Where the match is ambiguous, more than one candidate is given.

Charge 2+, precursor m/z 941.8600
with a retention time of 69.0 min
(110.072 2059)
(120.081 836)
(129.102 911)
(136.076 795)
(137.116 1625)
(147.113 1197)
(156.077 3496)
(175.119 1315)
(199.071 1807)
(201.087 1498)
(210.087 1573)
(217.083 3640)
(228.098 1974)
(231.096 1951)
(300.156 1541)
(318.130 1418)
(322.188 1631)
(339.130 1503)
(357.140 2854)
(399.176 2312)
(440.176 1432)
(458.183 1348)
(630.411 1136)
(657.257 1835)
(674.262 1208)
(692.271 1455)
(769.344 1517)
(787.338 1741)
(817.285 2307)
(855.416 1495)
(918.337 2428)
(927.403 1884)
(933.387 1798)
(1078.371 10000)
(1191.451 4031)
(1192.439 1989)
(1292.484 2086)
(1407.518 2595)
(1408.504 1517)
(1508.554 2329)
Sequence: GTSETDTIC[+57.0215]TC[+57.0215]EEGWH (prob. 90%)
PTMs: carbamidomethylation on C9 and carbamidomethylation on C11
Elemental formula: C75H111N21O32S2
Error: -4.8 ppm
Cleavages seen: 10 of 15
Species: Homo sapiens
Precursor neutral mass: 1881.705 Da
Peak assignments: 110.072 is immonium H, 156.077 is y1, 199.071 is int. SE-H2O, 217.083 is int. SE, 228.098 is b3-H2O, 231.096 is int. ET, 318.130 is int. TSE, 357.140 is b4-H2O, 399.176 is y3, 458.183 is b5-H2O, 657.257 is y5, 674.262 is b7-H2O, 692.271 is b7, 787.338 is b8-H2O, 817.285 is y6, 918.337 is y7, 1078.371 is y8, 1191.451 is y9, 1292.484 is y10, 1407.518 is y11, 1508.554 is y12

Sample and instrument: Organism: Homo sapiens. Sample conditions: material: formalin-fixed paraffin-embedded tumor tissue; clinical group: diffuse large B-cell lymphoma; mixed: patient tumor and super-SILAC cell line standard; extract: tryptic peptides, strong anion exchange fractionation. Fragmentation by HCD.